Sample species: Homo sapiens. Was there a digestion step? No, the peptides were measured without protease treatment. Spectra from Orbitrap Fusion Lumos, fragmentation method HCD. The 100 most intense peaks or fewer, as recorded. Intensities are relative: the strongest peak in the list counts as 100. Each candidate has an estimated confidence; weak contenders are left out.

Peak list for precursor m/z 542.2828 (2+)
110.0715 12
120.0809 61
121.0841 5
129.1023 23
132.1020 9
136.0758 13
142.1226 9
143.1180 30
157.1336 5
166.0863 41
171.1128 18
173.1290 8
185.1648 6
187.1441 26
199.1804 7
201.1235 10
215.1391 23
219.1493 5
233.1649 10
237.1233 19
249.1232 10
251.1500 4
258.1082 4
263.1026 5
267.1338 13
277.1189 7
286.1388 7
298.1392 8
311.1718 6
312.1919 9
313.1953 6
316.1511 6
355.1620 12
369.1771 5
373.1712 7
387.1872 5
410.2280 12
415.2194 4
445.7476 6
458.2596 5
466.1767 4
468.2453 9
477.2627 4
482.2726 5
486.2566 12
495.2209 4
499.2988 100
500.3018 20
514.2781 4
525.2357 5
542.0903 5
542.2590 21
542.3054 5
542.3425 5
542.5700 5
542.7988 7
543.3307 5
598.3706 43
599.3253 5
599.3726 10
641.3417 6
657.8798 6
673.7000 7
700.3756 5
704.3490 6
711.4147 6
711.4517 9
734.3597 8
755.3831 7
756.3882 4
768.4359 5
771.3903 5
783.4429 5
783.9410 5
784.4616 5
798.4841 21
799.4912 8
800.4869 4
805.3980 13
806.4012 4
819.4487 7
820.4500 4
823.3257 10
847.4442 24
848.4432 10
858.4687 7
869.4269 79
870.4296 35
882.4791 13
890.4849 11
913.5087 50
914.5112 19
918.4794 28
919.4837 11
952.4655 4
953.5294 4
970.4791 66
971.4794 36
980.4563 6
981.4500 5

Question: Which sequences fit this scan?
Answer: ITNNRTFAF
Assignment confidence: confident, 99%
Other possibilities: nothing close

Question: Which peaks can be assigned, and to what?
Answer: 166.0863 (y1+); 237.1233 (y2+); 641.3417 (y5+); 755.3831 (y6+); 869.4269 (y7+); 970.4791 (y8+); 215.1391 (b2+); 599.3253 (b5+); 700.3756 (b6+); 847.4442 (b7+); 918.4794 (b8+); 952.4655 (y8-H2O+); 311.1718 (b3-H2O+); 415.2194 (b7-H2O++); 187.1441 (a2+); 819.4487 (a7+); 890.4849 (a8+); 120.0809 (imm. F); 121.0841 (imm. F iso1); 756.3882 (y6+ iso1); 820.4500 (a7+ iso1); 848.4432 (b7+ iso1); 870.4296 (y7+ iso1); 919.4837 (b8+ iso1); 971.4794 (y8+ iso1)

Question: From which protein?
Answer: Arf-GAP with Rho-GAP domain, ANK repeat and PH domain-containing protein 1 (ARAP1, Q96P48), residues 391 to 399.

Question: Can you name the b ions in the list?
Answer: b2, b5, b6, b7 and b8.